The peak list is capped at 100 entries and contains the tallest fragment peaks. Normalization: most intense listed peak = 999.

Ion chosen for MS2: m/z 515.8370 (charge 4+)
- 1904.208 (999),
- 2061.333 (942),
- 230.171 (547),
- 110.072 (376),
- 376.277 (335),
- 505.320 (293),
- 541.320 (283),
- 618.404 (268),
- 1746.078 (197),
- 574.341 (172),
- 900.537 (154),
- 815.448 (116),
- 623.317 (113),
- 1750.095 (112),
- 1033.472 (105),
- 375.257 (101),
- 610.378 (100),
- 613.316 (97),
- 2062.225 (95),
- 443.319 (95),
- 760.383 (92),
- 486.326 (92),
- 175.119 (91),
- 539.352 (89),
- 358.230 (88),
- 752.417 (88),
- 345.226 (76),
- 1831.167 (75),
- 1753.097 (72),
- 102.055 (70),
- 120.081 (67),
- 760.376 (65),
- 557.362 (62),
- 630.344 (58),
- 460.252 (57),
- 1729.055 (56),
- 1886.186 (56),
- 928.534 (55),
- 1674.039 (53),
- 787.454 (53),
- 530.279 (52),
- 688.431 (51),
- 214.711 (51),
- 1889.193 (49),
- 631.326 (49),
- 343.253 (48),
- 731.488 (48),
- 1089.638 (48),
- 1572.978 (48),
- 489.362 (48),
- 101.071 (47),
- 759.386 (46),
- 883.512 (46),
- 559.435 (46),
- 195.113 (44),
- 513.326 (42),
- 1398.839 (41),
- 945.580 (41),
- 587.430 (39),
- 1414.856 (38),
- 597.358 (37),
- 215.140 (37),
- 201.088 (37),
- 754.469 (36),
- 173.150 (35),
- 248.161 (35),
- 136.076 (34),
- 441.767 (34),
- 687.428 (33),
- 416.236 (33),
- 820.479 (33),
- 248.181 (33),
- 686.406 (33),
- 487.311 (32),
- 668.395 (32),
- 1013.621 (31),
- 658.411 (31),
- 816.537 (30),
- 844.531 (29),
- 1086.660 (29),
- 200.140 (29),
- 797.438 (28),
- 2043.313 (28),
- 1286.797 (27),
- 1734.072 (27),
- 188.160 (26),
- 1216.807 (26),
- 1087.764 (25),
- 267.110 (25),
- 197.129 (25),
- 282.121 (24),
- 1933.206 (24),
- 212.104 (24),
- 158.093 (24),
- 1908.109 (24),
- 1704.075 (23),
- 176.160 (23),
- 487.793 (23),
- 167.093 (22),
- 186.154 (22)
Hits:
- (+229.16)-K(+229.16)QEELK(+229.16)QLK(+229.16): 0.90
Modifications: a TMT 6/10/11-plex tag on the N-terminus, a TMT 6/10/11-plex tag on K1, a TMT 6/10/11-plex tag on K6 and a TMT 6/10/11-plex tag on K9
Calculated mass: 2059.3177 Da
Matched intensity: 14%
Cleavages seen: 6 of 8
From protein: Protein KRI1 homolog (KRI1, Q8N9T8)
Residues: 346-354
Taxon: Homo sapiens
Order not fixed by the main ion series: Q2-E3, K6-Q7
What each peak is:
230.171	whole tag
376.277	y1
102.055	immonium E
489.362	y2
101.071	immonium Q
559.435	a1
587.430	b1
816.537	a3
844.531	b3
1086.660	b5
1216.807	y6
1087.764	y5

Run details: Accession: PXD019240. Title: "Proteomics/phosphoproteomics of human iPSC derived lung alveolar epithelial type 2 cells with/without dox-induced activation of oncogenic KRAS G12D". Derived from Homo sapiens. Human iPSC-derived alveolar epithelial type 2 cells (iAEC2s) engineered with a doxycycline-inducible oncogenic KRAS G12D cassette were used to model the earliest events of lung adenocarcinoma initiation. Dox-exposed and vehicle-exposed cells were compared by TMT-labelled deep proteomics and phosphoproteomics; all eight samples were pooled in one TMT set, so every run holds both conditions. Protein digestion was performed with trypsin. The data come from Q Exactive HF-X. Where isotope peaks gave a fragment's charge, it was converted to its singly charged m/z.